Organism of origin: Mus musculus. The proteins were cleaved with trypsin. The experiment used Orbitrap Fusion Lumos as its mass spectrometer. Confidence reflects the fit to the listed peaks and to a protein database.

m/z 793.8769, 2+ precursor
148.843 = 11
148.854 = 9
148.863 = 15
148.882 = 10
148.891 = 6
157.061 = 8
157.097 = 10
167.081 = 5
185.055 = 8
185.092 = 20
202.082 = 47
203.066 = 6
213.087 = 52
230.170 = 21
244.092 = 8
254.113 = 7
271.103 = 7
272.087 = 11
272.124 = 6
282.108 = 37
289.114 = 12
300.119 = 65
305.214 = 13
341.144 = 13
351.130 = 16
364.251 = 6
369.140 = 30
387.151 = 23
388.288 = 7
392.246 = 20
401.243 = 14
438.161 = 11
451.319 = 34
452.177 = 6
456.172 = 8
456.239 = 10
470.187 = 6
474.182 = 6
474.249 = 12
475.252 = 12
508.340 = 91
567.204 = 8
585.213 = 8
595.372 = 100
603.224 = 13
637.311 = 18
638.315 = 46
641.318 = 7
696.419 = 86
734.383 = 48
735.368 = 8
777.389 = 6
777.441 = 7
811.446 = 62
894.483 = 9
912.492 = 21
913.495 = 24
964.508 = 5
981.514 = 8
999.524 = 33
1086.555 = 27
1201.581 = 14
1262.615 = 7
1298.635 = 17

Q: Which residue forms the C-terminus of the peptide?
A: K = lysine.

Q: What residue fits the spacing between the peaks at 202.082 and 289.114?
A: It works out to 87.032, which fits serine (S) (residue mass 87.032).

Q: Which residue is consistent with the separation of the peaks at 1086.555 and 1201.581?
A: The step is 115.026; aspartate (D) has residue mass 115.027 and matches it.

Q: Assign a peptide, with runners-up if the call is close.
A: SNSPDSSTDTSGK(+304.21)
Est. probability: 0.99

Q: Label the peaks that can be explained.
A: {"y1": 451.319, "y2": 508.340, "y3": 595.372, "y4": 696.419, "y5": 811.446, "y6": 912.492, "y7": 999.524, "y8": 1086.555, "y9": 1201.581, "y10": 1298.635, "b2": 202.082, "b3": 289.114, "y6-H2O": 894.483, "y7-H2O": 981.514, "b2-NH3": 185.055, "b3-H2O": 271.103, "b3-NH3": 272.087, "b4-NH3": 369.140, "int. SP-CO": 157.097, "int. SP-H2O": 167.081, "int. SP": 185.092, "int. DS": 203.066, "int. PD": 213.087, "int. SPD-H2O": 282.108, "int. SPD": 300.119, "int. SPDS": 387.151, "int. PDSSTD": 603.224, "intact tag": 305.214, "y6 iso1": 913.495}

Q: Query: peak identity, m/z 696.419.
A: Ion: y4. m/z: 696.419. Corresponds to the last 4 residues (TSGK), charge 1+.

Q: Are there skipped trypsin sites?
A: Missed cleavages: none.

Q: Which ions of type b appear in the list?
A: b2 and b3.